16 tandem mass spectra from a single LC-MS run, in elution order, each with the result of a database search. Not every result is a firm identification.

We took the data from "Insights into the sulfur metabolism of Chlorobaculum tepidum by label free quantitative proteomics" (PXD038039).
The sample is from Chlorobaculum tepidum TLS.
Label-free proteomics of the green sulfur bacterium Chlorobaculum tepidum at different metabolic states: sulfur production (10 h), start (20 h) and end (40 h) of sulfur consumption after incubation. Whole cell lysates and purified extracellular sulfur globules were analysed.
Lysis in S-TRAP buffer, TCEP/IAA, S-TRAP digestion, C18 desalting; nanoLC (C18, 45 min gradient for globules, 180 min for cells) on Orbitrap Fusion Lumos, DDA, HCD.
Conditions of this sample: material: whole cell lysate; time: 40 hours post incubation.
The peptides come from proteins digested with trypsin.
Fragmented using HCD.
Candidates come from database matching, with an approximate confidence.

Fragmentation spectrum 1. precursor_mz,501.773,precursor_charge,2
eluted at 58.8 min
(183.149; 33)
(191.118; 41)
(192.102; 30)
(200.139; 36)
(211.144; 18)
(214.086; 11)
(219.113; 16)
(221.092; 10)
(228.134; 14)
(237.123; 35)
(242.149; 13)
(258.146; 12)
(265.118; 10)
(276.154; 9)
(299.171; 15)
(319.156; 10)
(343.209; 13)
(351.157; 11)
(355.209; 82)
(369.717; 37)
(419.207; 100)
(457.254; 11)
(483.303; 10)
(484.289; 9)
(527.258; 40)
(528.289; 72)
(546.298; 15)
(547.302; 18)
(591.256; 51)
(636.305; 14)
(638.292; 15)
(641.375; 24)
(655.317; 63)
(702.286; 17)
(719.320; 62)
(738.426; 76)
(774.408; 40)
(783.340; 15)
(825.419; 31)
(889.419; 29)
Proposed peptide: YTPIANPAR
P(correct): 0.99
Modifications: none
Matched intensity: 26%
Backbone bonds with an ion: 5 of 8
Ion assignments:
a2	237.123
b2	265.118
int(IAN)	299.171
y3	343.209
y7++	369.717
y4	457.254
y5	528.289
b5	546.298
y6	641.375
y7	738.426

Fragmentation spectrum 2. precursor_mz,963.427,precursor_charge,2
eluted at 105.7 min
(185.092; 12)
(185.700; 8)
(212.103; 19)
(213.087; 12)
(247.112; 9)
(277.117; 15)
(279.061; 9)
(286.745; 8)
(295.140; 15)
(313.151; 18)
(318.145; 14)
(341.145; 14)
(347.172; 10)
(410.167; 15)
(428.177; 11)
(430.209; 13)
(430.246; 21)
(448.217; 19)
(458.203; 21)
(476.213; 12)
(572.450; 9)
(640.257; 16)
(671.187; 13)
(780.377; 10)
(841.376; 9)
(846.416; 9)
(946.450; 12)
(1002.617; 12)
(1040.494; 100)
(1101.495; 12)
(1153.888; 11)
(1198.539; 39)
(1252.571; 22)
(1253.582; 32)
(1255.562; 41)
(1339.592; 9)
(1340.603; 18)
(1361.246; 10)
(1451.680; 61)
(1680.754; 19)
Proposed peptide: VM(ox)PDQSPDPYFQQW(ox)R
P(correct): 0.35
Ion assignments:
b2	247.112
int(QSP-H2O)	295.140
int(QSP)	313.151
int(PDQ)	341.145
int(PDQS)	428.177
int(PDQSPD)	640.257
y5	780.377
y7	1040.494
y9	1252.571
y9 isotope	1253.582
y10	1339.592

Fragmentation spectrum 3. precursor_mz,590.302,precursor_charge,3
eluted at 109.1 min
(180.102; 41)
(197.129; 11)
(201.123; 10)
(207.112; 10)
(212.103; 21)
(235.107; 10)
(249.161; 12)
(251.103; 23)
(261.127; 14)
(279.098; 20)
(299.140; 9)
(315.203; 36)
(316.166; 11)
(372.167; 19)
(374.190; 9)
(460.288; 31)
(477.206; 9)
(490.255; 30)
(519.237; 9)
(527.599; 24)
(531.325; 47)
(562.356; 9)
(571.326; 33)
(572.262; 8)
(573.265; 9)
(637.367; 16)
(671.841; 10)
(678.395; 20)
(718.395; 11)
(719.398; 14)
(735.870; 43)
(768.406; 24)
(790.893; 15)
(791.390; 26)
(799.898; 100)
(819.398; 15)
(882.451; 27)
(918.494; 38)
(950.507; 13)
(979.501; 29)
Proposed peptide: AVQQQLEAGGSFATLAR with a sodium ion in place of a proton (+21.982 Da) (unlocalised)
P(correct): 0.40
Ion assignments:
y4	460.288
y5	531.325
y13++	671.841
y6	678.395
y14++	735.870
y15-H2O++	790.893
y15-NH3++	791.390
y15++	799.898
b7	819.398
y10	950.507

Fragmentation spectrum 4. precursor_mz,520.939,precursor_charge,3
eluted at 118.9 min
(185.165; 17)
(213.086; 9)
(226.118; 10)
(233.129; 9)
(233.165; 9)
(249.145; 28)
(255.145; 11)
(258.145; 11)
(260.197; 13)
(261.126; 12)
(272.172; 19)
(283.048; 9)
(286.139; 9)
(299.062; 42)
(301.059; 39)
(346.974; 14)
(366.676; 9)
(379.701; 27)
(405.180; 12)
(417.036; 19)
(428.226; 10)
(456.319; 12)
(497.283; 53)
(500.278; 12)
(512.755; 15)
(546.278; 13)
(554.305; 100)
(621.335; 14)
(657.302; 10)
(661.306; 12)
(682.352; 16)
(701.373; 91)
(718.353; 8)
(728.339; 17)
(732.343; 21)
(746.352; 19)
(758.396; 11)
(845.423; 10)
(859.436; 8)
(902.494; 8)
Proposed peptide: SGLM(ox)VGGGAIFGPQPR picked at isotope +1
P(correct): 0.99
Modifications: oxidation on M4
Matched intensity: 54%
Backbone bonds with an ion: 7 of 15
Ion assignments:
int(PQ)	226.118
y4++	249.145
y2-NH3	255.145
b3	258.145
int(LM(ox))	261.126
y2	272.172
b4	405.180
y4	497.283
y5	554.305
b8-H2O	657.302
b9-CH4SO	682.352
y6	701.373
a9	718.353
b9-H2O	728.339
b9	746.352
b10	859.436

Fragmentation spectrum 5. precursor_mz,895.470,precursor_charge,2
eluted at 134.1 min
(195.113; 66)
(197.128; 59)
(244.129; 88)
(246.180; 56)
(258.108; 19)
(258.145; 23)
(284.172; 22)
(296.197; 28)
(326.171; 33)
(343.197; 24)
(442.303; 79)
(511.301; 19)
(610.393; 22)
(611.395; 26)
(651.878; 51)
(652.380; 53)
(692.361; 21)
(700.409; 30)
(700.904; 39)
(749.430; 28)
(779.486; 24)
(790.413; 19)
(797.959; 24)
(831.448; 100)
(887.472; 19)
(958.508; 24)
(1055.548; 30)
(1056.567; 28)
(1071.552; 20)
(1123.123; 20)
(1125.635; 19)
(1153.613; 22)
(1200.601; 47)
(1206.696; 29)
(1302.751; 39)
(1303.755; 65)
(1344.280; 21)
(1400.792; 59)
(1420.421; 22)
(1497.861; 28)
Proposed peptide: TAAVFVEFVQGEGGIHK picked at isotope +1
P(correct): 0.85
Modifications: none
Matched intensity: 15%
Backbone bonds with an ion: 6 of 16
Ion assignments:
b3	244.129
y2	284.172
b4	343.197
y5	511.301
y10	1071.552
y11	1200.601

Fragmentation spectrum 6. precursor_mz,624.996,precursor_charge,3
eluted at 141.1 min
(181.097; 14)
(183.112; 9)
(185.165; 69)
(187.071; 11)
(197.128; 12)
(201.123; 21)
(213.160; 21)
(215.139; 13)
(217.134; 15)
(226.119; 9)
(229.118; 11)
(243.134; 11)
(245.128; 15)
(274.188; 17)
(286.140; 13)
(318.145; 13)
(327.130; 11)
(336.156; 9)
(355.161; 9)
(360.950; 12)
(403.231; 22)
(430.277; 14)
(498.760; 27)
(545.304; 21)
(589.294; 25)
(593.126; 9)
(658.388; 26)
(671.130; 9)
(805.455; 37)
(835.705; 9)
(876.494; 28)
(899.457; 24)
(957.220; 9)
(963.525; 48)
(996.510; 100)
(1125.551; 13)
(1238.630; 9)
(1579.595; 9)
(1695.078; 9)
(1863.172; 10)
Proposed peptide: VISTFSLEPNT(-h2o)LADEVR
P(correct): 0.85
Modifications: dehydration on T11
Matched intensity: 57%
Backbone bonds with an ion: 8 of 16
Ion assignments:
int(IS-H2O)	183.112
a2	185.165
int(AD)	187.071
int(T(-h2o)L)	197.128
int(IS)	201.123
b2	213.160
int(LE-CO)	215.139
int(EV)	229.118
int(LE)	243.134
y2	274.188
int(STF-H2O)	318.145
int(STF)	336.156
y3	403.231
y9++	498.760
y5	589.294
y8	899.457
y9	996.510
y10	1125.551
y11	1238.630

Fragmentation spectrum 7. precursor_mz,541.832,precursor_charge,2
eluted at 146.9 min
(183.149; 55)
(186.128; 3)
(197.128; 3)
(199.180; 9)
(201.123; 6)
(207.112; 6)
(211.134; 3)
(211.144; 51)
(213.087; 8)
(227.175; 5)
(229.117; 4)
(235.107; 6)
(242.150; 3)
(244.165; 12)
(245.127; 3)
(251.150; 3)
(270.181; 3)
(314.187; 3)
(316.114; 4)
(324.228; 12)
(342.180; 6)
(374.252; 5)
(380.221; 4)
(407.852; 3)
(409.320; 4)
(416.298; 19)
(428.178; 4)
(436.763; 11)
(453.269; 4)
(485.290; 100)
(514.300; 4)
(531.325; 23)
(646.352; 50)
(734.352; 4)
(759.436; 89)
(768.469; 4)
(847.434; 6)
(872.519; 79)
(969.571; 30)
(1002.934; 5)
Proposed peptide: LPLIDDLKR
P(correct): 0.99
Modifications: none
Matched intensity: 84%
Backbone bonds with an ion: 6 of 8
Ion assignments:
a2	183.149
int(LI-CO)	199.180
int(ID-CO)	201.123
b2	211.144
int(LI)	227.175
int(ID)	229.117
b3	324.228
y6++	380.221
y3	416.298
y7++	436.763
y8++	485.290
y4-NH3	514.300
y4	531.325
y5	646.352
y6	759.436
y7	872.519
y8	969.571

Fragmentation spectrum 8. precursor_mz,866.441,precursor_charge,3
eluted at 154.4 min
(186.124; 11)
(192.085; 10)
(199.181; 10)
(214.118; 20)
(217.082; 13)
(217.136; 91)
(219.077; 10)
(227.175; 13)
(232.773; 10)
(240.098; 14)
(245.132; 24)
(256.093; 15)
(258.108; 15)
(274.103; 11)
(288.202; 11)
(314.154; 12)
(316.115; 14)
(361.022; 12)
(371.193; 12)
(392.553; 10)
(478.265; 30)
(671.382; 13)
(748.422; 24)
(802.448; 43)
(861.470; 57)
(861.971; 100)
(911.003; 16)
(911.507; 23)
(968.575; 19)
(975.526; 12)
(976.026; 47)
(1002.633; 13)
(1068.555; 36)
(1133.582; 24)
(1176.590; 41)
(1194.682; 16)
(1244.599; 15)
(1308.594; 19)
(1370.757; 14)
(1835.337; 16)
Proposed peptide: MLSEGEEVPEHFSRPEVLEILR picked at isotope +1
P(correct): 0.90
Modifications: none
Matched intensity: 68%
Backbone bonds with an ion: 8 of 21
Ion assignments:
int(IL-CO)	199.181
int(SE)	217.082
a2	217.136
int(IL)	227.175
b2	245.132
int(SEG-H2O)	256.093
int(SEG)	274.103
y2	288.202
b3-H2O	314.154
int(EGE)	316.115
y11-NH3++	671.382
y12++	748.422
y14++	861.470
y14++ isotope	861.971
y15++	911.003
y15++ isotope	911.507
y8	968.575
y16++	975.526
y16++ isotope	976.026
y18++	1068.555
y20++	1176.590
y10-NH3	1194.682

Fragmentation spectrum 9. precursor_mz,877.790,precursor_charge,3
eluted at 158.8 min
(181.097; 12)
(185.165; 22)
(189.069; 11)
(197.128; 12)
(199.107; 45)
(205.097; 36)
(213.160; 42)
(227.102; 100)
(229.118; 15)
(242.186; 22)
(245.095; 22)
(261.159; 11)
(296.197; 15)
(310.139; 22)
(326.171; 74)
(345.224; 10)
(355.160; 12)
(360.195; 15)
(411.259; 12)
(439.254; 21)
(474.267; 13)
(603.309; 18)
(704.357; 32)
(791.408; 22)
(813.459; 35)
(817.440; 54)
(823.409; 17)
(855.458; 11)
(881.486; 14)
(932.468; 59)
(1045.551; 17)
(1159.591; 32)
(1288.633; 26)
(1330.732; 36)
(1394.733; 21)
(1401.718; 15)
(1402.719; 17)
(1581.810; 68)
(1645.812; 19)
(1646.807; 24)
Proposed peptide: unidentified

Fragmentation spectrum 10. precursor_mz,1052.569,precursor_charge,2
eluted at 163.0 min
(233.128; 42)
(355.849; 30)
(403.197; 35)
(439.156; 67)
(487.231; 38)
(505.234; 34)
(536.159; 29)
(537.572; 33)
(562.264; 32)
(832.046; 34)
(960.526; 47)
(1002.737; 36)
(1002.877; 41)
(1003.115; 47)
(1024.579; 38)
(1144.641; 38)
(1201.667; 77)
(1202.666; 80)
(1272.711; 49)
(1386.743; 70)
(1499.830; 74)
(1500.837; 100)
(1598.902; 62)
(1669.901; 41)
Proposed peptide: GGFSGVVLNAGALTHYSIALR picked at isotope +1
P(correct): 0.90
Modifications: none
Matched intensity: 57%
Backbone bonds with an ion: 7 of 20
Ion assignments:
b6-H2O	487.231
b6	505.234
y8	960.526
y10	1144.641
y11	1201.667
y11 isotope	1202.666
y12	1272.711
y13	1386.743
y14	1499.830
y14 isotope	1500.837
y15	1598.902

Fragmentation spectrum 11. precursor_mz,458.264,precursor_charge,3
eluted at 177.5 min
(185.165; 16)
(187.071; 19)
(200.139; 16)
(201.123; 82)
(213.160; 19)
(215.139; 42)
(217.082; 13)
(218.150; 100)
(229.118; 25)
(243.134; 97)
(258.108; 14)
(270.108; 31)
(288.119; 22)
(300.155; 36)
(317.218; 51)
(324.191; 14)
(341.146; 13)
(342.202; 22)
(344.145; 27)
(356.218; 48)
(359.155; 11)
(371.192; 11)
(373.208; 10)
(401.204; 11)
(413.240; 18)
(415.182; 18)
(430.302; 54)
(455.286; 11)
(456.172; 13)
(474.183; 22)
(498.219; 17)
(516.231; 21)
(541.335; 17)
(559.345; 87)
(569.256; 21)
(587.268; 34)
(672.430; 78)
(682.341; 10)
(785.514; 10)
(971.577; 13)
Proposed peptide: ATDIDALLELVAK picked at isotope +1
P(correct): 0.99
Modifications: none
Matched intensity: 93%
Backbone bonds with an ion: 9 of 12
Ion assignments:
int(LV-CO)	185.165
int(DA)	187.071
y2-H2O	200.139
y2-NH3	201.123
int(LV)	213.160
int(LE-CO)	215.139
int(TD)	217.082
y2	218.150
int(DI)	229.118
int(LE)	243.134
b3-H2O	270.108
b3	288.119
int(IDA)	300.155
y3	317.218
int(ELV-H2O)	324.191
int(ELV)	342.202
int(DID)	344.145
int(LLE)	356.218
a4	373.208
b4	401.204
int(IDAL)	413.240
int(DIDA)	415.182
y4	430.302
int(LELV)	455.286
b5-H2O	498.219
b5	516.231
y5-H2O	541.335
y5	559.345
b6-H2O	569.256
b6	587.268
y6	672.430
b7-H2O	682.341
y7	785.514
y9	971.577

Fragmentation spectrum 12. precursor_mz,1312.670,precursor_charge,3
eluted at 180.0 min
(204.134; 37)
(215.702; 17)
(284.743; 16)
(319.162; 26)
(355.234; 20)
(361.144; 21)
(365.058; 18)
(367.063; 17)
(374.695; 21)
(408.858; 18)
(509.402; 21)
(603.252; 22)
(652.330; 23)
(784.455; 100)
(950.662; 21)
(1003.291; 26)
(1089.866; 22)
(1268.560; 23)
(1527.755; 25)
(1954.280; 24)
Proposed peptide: AVIAAENIEAEVQKVEDMQQIVSYGVM(ox)STPGLVVDGK picked at isotope +2
P(correct): 0.35
Also possible: AVIAAENIEAEVQKVEDM(ox)QQIVSYGVMSTPGLVVDGK picked at isotope +2 [0.25]
Ion assignments, assuming the first:
y2	204.134
y3	319.162
b4	355.234
b7-NH3	652.330
y8	784.455

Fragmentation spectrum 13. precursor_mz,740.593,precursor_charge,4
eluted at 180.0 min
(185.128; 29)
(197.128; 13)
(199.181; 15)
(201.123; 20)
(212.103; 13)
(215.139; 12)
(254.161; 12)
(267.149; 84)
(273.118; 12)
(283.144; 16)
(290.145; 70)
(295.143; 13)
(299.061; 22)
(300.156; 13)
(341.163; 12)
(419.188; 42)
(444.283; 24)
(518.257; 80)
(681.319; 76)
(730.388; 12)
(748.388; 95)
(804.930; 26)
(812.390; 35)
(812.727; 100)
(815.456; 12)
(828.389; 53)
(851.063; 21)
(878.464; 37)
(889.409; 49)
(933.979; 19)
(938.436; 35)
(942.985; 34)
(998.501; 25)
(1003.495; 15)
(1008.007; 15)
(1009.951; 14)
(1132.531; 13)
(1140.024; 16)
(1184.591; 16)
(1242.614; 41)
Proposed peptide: FFDDPNSTEEFLPRPFGIFYVEDR and a sodium ion in place of a proton (+21.982 Da), position not fixed by the fragments
P(correct): 0.90
Ion assignments:
int(PN)	212.103
int(PR)	254.161
a2	267.149
y2-NH3	273.118
y2	290.145
b2	295.143
y5++	341.163
y3	419.188
y4	518.257
y5	681.319
y12++	748.388
y13++	804.930
y20+++	812.390
y20+++ isotope	812.727
y6	828.389
y14++	878.464
y15-H2O++	933.979
y15++	942.985
y8	998.501
b17++	1009.951
b19++	1140.024
y10	1242.614

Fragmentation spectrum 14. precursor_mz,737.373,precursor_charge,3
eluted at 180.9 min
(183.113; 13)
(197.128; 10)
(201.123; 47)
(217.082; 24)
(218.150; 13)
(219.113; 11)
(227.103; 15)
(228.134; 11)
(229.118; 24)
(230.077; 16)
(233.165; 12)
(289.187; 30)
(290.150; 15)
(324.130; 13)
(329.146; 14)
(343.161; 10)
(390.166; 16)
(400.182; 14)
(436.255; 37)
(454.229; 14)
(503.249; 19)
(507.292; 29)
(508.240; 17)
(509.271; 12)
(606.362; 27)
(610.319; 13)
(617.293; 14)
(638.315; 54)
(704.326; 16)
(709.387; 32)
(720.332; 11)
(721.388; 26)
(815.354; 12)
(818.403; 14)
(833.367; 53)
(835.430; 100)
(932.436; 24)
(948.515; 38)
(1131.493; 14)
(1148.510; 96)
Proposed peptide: YPEINSEVTDLLNDVAFAAK picked at isotope +1
P(correct): 0.95
Modifications: none
Matched intensity: 81%
Backbone bonds with an ion: 15 of 19
Ion assignments:
y2-NH3	201.123
int(SE)	217.082
y2	218.150
int(AF)	219.113
int(PE)	227.103
int(IN)	228.134
int(EV)	229.118
int(ND)	230.077
y3	289.187
int(AFA)	290.150
int(NDV)	329.146
int(LND)	343.161
b3	390.166
int(NDVA)	400.182
y4	436.255
int(PEIN)	454.229
b4	503.249
y5	507.292
y6	606.362
b5	617.293
b6	704.326
y7	721.388
b7-H2O	815.354
y8-NH3	818.403
b7	833.367
y8	835.430
b8	932.436
y9	948.515
b10-NH3	1131.493
b10	1148.510

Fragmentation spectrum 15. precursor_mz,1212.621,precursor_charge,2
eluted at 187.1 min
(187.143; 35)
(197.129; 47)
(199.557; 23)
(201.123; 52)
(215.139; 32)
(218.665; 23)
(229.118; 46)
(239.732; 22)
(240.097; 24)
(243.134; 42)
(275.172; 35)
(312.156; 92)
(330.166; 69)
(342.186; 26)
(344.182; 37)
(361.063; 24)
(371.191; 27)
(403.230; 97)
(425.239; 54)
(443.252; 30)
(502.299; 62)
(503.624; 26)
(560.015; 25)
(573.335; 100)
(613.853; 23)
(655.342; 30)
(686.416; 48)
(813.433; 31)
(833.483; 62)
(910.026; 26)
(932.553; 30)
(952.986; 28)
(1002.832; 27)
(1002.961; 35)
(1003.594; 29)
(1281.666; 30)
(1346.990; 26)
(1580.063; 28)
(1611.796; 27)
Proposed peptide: DITLEQLEAEYDAVFIAVGAQK picked at isotope +1
P(correct): 0.99
Modifications: none
Matched intensity: 69%
Backbone bonds with an ion: 12 of 21
Ion assignments:
int(IT-CO)	187.143
int(IT-H2O)	197.129
a2	201.123
int(IT)	215.139
b2	229.118
int(LE)	243.134
y2	275.172
b3-H2O	312.156
b3	330.166
int(TLE)	344.182
int(LEQ)	371.191
y4	403.230
b4-H2O	425.239
b4	443.252
y5	502.299
y6	573.335
y7	686.416
b7	813.433
y8	833.483
y9	932.553
y10	1003.594

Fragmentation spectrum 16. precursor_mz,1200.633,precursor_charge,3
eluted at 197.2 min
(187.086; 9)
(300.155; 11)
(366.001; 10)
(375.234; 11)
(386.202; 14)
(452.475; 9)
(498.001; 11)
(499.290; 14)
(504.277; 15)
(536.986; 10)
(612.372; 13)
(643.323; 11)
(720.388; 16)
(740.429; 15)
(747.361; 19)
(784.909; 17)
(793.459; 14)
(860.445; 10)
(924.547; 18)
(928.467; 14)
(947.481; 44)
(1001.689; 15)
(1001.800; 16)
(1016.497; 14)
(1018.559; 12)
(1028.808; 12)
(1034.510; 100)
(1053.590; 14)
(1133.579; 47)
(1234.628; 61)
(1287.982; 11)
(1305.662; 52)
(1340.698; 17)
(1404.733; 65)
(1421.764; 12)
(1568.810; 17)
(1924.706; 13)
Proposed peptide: GIGSAILQALESEAVELGIETIVATVSSLNEESLR picked at isotope +1
P(correct): 0.90
Modifications: none
Matched intensity: 76%
Backbone bonds with an ion: 18 of 34
Ion assignments:
int(EAV)	300.155
y3	375.234
b5	386.202
b6	499.290
y4	504.277
b7	612.372
b8	740.429
y6	747.361
b9-H2O	793.459
y7	860.445
b10	924.547
y8	947.481
y9-H2O	1016.497
y9	1034.510
b11	1053.590
y10	1133.579
y11	1234.628
y12	1305.662
b14	1340.698
y13	1404.733
b15-H2O	1421.764
b16	1568.810